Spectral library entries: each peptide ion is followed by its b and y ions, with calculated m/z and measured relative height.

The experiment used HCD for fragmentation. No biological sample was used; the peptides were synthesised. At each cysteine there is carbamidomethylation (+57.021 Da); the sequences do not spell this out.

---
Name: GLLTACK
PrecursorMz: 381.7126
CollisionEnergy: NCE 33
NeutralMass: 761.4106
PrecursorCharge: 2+
mass_to_charge: [147.113, 171.113, 284.197, 307.143, 378.181, 479.228, 592.312]
int: [535, 364, 36, 999, 488, 853, 492]
assignment: ["y1", "b2", "b3", "y2", "y3", "y4", "y5"]

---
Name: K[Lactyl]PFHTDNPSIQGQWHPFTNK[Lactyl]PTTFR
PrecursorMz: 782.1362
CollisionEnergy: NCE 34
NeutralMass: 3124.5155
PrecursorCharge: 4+
mass_to_charge: [175.119, 298.176, 311.171, 445.245, 456.714, 505.241, 524.283, 548.757, 582.303, 621.336, 640.835, 683.351, 709.365, 798.378, 802.404, 821.452, 894.944, 912.421, 935.495, 958.974, 1015.516, 1036.542, 1059.032, 1096.506, 1183.611, 1209.590, 1280.663, 1417.722, 1603.802]
int: [92, 34, 38, 48, 314, 95, 54, 82, 62, 436, 95, 42, 81, 109, 38, 47, 175, 571, 81, 111, 166, 142, 48, 116, 117, 85, 999, 91, 43]
assignment: ["y1", "b2", "y5(2+)", "b3", "b7(2+)", "b8(2+)", "y4", "b9(2+)", "b4", "y5", "y10(2+)", "b5", "y11(2+)", "b6", "y12(2+)", "y6", "y14(2+)", "b7", "y7", "y15(2+)", "y16(2+)", "y8", "y17(2+)", "b9", "y9", "b10", "y10", "y11", "y12"]

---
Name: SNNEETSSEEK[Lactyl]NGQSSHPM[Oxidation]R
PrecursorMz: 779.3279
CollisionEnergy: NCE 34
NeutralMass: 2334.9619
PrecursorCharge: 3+
mass_to_charge: [175.119, 202.082, 419.207, 831.363, 1029.453]
int: [500, 999, 980, 601, 626]
assignment: ["y1", "b2", "y3", "y14(2+)", "y9"]

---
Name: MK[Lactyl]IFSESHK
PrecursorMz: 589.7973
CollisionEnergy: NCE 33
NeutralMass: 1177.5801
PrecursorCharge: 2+
mass_to_charge: [147.113, 284.172, 332.164, 371.204, 445.248, 524.277, 587.278, 734.347, 847.431, 1047.547]
int: [291, 83, 830, 195, 154, 115, 254, 798, 999, 114]
assignment: ["y1", "y2", "b2", "y3", "b3", "y8(2+)", "y5", "y6", "y7", "y8"]

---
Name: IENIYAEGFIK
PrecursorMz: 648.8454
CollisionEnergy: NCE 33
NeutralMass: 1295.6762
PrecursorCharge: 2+
mass_to_charge: [147.113, 243.134, 260.197, 357.177, 407.265, 464.287, 633.324, 704.361]
int: [819, 140, 567, 128, 345, 999, 208, 126]
assignment: ["y1", "b2", "y2", "b3", "y3", "y4", "b5", "b6"]

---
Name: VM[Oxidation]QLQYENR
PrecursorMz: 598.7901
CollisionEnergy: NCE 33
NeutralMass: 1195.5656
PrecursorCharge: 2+
mass_to_charge: [175.119, 247.111, 289.162, 375.170, 418.204, 475.738, 488.254, 549.256, 581.268, 709.326, 822.410, 950.469, 1097.504]
int: [288, 246, 212, 196, 117, 73, 44, 40, 265, 386, 428, 999, 33]
assignment: ["y1", "b2", "y2", "b3", "y3", "y7(2+)", "b4", "y8(2+)", "y4", "y5", "y6", "y7", "y8"]

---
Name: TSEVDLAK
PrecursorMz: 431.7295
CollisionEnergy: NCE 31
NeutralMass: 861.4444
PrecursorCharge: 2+
mass_to_charge: [147.113, 189.087, 218.150, 273.168, 318.130, 331.234, 381.206, 446.261, 532.225, 545.329, 645.309, 674.372, 716.346, 761.404]
int: [745, 739, 349, 7, 109, 277, 19, 311, 16, 781, 61, 999, 41, 718]
assignment: ["y1", "b2", "y2", "y5(2+)", "b3", "y3", "y7(2+)", "y4", "b5", "y5", "b6", "y6", "b7", "y7"]

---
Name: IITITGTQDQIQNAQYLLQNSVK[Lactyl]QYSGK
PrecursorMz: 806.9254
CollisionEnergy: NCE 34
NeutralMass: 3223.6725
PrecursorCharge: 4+
mass_to_charge: [147.113, 204.134, 227.175, 291.166, 328.223, 391.706, 441.240, 441.307, 454.230, 542.355, 582.288, 782.404, 881.473, 943.509, 968.505, 1071.568, 1082.548, 1184.652, 1210.606, 1323.690, 1436.774, 1599.838]
int: [272, 378, 726, 579, 403, 46, 47, 117, 519, 114, 360, 999, 438, 58, 449, 220, 724, 116, 393, 422, 159, 87]
assignment: ["y1", "y2", "b2", "y3", "b3", "y6(2+)", "y7(2+)", "b4", "y4", "b5", "y5", "y6", "y7", "b9", "y8", "b10", "y9", "b11", "y10", "y11", "y12", "y13"]

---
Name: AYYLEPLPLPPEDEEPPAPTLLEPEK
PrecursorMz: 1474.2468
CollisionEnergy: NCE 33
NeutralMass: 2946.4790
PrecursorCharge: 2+
mass_to_charge: [147.113, 235.108, 373.208, 398.171, 502.251, 511.255, 615.335, 640.298, 737.350, 850.435, 926.519, 944.465, 1094.609, 1191.662, 1887.922]
int: [95, 402, 639, 630, 95, 147, 107, 96, 141, 114, 396, 526, 102, 999, 186]
assignment: ["y1", "b2", "y3", "b3", "y4", "b4", "y5", "b5", "b6", "b7", "y8", "y17(2+)", "y10", "y11", "y17"]

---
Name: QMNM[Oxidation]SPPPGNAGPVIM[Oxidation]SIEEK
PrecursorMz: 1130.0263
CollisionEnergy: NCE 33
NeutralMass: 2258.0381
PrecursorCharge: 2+
mass_to_charge: [147.113, 374.149, 605.314, 729.369, 752.349, 777.895, 826.422, 865.434, 1118.576, 1457.730, 1554.783, 1651.836]
int: [598, 365, 404, 404, 613, 999, 982, 522, 636, 481, 540, 464]
assignment: ["y1", "b3", "y5", "y14(2+)", "y6", "y15(2+)", "y16(2+)", "y7", "y10", "y14", "y15", "y16"]

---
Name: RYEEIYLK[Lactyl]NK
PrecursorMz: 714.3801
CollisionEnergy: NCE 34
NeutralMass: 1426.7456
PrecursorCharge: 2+
mass_to_charge: [147.113, 261.156, 449.214, 461.272, 574.356, 578.257, 691.341, 737.419, 854.404, 967.488, 1167.604, 1281.647]
int: [263, 636, 107, 399, 109, 259, 473, 106, 787, 999, 666, 349]
assignment: ["y1", "y2", "b3", "y3", "y4", "b4", "b5", "y5", "b6", "b7", "b8", "b9"]

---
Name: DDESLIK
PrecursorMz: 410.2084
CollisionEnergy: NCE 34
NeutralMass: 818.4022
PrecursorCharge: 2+
mass_to_charge: [147.113, 231.061, 260.197, 360.104, 373.281, 447.136, 460.313, 589.356, 704.383]
int: [999, 368, 839, 73, 167, 27, 555, 406, 132]
assignment: ["y1", "b2", "y2", "b3", "y3", "b4", "y4", "y5", "y6"]

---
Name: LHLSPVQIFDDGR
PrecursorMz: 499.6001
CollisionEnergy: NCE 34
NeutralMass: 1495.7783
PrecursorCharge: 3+
mass_to_charge: [175.119, 232.140, 251.150, 274.663, 305.135, 324.197, 347.167, 364.234, 388.227, 451.266, 462.194, 548.319, 609.263, 647.388, 722.347, 775.446, 850.405, 888.530]
int: [157, 714, 371, 126, 52, 41, 476, 340, 21, 670, 443, 259, 999, 398, 670, 275, 137, 23]
assignment: ["y1", "y2", "b2", "b5(2+)", "y5(2+)", "b6(2+)", "y3", "b3", "b7(2+)", "b4", "y4", "b5", "y5", "b6", "y6", "b7", "y7", "b8"]